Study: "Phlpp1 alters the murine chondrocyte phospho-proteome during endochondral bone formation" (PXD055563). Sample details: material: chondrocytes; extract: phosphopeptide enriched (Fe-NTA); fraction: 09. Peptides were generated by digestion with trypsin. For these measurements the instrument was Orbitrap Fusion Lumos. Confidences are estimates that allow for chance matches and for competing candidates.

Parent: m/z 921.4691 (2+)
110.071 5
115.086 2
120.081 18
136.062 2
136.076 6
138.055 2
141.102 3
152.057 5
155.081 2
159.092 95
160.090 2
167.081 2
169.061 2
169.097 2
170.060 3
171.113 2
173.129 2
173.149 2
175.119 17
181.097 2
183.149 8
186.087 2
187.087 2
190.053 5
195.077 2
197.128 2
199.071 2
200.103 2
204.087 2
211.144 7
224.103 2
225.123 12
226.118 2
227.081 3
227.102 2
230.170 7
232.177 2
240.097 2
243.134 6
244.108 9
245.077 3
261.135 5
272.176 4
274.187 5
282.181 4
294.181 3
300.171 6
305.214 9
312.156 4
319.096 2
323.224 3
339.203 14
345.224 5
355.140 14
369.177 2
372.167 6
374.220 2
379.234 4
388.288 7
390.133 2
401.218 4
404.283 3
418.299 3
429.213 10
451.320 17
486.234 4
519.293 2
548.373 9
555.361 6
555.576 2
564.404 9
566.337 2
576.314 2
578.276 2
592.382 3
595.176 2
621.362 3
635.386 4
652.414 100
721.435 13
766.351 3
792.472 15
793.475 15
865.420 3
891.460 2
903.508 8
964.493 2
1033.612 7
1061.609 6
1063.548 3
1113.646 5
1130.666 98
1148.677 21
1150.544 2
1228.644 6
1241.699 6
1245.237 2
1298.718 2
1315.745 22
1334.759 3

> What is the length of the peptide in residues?
Its length is 16 residues.

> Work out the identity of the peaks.
175.12 [y1+], 274.19 [y2+], 345.22 [y3+], 555.36 [y5+], 652.41 [y6+], 1228.64 [y11+], 243.13 [b2+], 429.21 [b3+], 486.23 [b4+], 635.39 [y6-NH3+], 721.44 [y7-H3PO4+], 792.47 [y8-H3PO4+], 1033.61 [y10-H3PO4+], 1130.67 [y11-H3PO4+], 1315.75 [y13-H3PO4+], 225.12 [b2-H2O+], 401.22 [a3+], 171.11 [internal AV], 183.15 [internal PL-CO], 186.09 [internal GQ], 200.10 [internal QA], 211.14 [internal PL], 226.12 [internal QP], 244.11 [internal WG], 272.18 [internal LW-CO], 282.18 [internal PLA], 300.17 [internal LW], 339.20 [internal QPL], 372.17 [internal WGQ], 379.23 [internal PPLA], 159.09 [W immonium], 793.48 [y8-H3PO4+ 13C]

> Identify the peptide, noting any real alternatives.
(ac)-SLWGQPLQAS(ph)PPLAVR
Probability: 0.99
Other candidates: none

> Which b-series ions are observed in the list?
b2, b3 and b4.